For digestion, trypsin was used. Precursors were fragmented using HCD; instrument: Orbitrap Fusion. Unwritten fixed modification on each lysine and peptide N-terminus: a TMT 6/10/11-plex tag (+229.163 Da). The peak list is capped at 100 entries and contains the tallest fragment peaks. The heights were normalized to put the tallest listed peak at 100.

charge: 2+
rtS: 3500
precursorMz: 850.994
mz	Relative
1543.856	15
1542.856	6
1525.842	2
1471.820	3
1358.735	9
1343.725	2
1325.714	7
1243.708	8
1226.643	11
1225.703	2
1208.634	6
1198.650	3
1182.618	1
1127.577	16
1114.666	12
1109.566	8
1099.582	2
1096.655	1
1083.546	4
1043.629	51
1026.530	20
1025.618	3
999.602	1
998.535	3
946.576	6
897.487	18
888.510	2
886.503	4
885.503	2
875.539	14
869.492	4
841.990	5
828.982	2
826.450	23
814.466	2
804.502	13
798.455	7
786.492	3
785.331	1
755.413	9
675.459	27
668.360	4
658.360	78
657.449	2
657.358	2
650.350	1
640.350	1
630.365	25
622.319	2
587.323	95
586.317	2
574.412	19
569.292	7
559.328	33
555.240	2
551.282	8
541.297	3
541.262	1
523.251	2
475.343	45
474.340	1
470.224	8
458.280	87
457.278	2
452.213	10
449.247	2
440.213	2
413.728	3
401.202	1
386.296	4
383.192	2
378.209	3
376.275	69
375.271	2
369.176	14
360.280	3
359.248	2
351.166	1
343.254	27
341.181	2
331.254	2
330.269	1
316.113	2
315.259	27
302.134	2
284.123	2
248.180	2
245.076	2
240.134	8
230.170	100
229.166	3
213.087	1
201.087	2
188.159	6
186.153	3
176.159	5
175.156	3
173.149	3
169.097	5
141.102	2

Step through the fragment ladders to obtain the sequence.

Precursor neutral mass is 1699.973 Da (m/z 850.994, charge state 2+).

Here is the y series, read from the C-terminus and starting from water plus a proton (19.018):
y1 376.275: +357.257 = K(+229.16)
y2 475.343: +99.068 = V
y3 574.412: +99.069 = V
y4 675.459: +101.047 = T
y5 804.502: +129.043 = E
y6 875.539: +71.037 = A
y7 946.576: +71.037 = A
y8 1043.629: +97.053 = P
y9 1114.666: +71.037 = A
y10 1243.708: +129.042 = E
y11 1358.735: +115.027 = D
Last y -> MH+ (whole peptide): 342.25 = L/I with the terminal +229.16

b ions: N-terminus first, starting mass one proton (1.007):
b1 343.254: +342.247 = L/I with the terminal +229.16
b2 458.280: +115.026 = D
b3 587.323: +129.043 = E
b4 658.360: +71.037 = A
b5 755.413: +97.053 = P
b6 826.450: +71.037 = A
b7 897.487: +71.037 = A
b8 1026.530: +129.043 = E
b9 1127.577: +101.047 = T
b10 1226.643: +99.066 = V
b11 1325.714: +99.071 = V
From the last b ion to the whole peptide (MH+ - H2O): 357.26 = K(+229.16)

The peptide in the match is IDEAPAAETVVK, at 1699.976 Da by calculation. Note that the steps do not separate L from I.

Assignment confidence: 0.99
Annotation:
141.102  internal AP-28
169.097  internal AP
201.087  internal EA
230.170  intact tag
240.134  internal APA
245.076  internal DE
284.123  internal AET-18
302.134  internal AET
315.259  a1
316.113  internal DEA
343.254  b1
359.248  y1-17
369.176  internal EAPA
376.275  y1
401.202  internal AETV
458.280  b2
470.224  internal PAAET
475.343  y2
559.328  a3
569.292  internal PAAETV
574.412  y3
587.323  b3
630.365  a4
640.350  b4-18
657.449  y4-18
658.360  b4
675.459  y4
755.413  b5
786.492  y5-18
798.455  a6
804.502  y5
826.450  b6
841.990  parent-18(2+)
869.492  a7
875.539  y6
897.487  b7
946.576  y7
998.535  a8
1025.618  y8-18
1026.530  b8
1043.629  y8
1096.655  y9-18
1099.582  a9
1109.566  b9-18
1114.666  y9
1127.577  b9
1198.650  a10
1208.634  b10-18
1225.703  y10-18
1226.643  b10
1243.708  y10
1325.714  b11
1358.735  y11